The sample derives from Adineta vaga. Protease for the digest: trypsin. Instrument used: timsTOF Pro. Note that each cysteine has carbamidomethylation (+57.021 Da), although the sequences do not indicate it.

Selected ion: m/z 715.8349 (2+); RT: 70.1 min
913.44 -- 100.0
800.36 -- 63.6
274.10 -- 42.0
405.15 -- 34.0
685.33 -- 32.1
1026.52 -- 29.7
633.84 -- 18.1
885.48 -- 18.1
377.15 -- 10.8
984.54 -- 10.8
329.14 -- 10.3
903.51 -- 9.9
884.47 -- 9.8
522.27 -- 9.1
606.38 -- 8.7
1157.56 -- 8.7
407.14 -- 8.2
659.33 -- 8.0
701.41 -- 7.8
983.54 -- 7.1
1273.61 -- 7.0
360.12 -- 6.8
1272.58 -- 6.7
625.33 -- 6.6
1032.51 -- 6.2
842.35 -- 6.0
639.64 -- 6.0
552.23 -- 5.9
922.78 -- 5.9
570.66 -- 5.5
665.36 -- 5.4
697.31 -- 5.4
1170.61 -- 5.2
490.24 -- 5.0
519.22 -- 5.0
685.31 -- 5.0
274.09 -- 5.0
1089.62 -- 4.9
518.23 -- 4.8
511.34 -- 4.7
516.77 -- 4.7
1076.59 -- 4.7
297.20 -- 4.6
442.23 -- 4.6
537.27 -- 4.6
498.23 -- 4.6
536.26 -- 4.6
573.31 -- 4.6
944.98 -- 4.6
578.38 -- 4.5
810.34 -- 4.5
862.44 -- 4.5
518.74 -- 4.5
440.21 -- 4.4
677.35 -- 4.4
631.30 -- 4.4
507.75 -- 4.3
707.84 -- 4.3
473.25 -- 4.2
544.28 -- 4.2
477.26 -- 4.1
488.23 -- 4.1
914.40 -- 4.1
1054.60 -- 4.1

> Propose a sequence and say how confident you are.
SADMILDYEFAR
Confidence in the match: 99%
Not ruled out: none

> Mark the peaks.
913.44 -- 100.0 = y7
800.36 -- 63.6 = y6
274.10 -- 42.0 = b3
405.15 -- 34.0 = b4
685.33 -- 32.1 = y5
1026.52 -- 29.7 = y8
633.84 -- 18.1 = unassigned
885.48 -- 18.1 = unassigned
377.15 -- 10.8 = a4
984.54 -- 10.8 = unassigned
329.14 -- 10.3 = unassigned
903.51 -- 9.9 = unassigned
884.47 -- 9.8 = unassigned
522.27 -- 9.1 = y4
606.38 -- 8.7 = unassigned
1157.56 -- 8.7 = y9
407.14 -- 8.2 = unassigned
659.33 -- 8.0 = unassigned
701.41 -- 7.8 = unassigned
983.54 -- 7.1 = unassigned
1273.61 -- 7.0 = unassigned
360.12 -- 6.8 = unassigned
1272.58 -- 6.7 = y10
625.33 -- 6.6 = unassigned
1032.51 -- 6.2 = unassigned
842.35 -- 6.0 = unassigned
639.64 -- 6.0 = unassigned
552.23 -- 5.9 = unassigned
922.78 -- 5.9 = unassigned
570.66 -- 5.5 = unassigned
665.36 -- 5.4 = unassigned
697.31 -- 5.4 = unassigned
1170.61 -- 5.2 = unassigned
490.24 -- 5.0 = unassigned
519.22 -- 5.0 = unassigned
685.31 -- 5.0 = unassigned
274.09 -- 5.0 = unassigned
1089.62 -- 4.9 = unassigned
518.23 -- 4.8 = b5
511.34 -- 4.7 = unassigned
516.77 -- 4.7 = unassigned
1076.59 -- 4.7 = unassigned
297.20 -- 4.6 = unassigned
442.23 -- 4.6 = unassigned
537.27 -- 4.6 = unassigned
498.23 -- 4.6 = unassigned
536.26 -- 4.6 = unassigned
573.31 -- 4.6 = unassigned
944.98 -- 4.6 = unassigned
578.38 -- 4.5 = unassigned
810.34 -- 4.5 = unassigned
862.44 -- 4.5 = unassigned
518.74 -- 4.5 = unassigned
440.21 -- 4.4 = unassigned
677.35 -- 4.4 = unassigned
631.30 -- 4.4 = b6
507.75 -- 4.3 = unassigned
707.84 -- 4.3 = unassigned
473.25 -- 4.2 = unassigned
544.28 -- 4.2 = unassigned
477.26 -- 4.1 = unassigned
488.23 -- 4.1 = unassigned
914.40 -- 4.1 = unassigned
1054.60 -- 4.1 = unassigned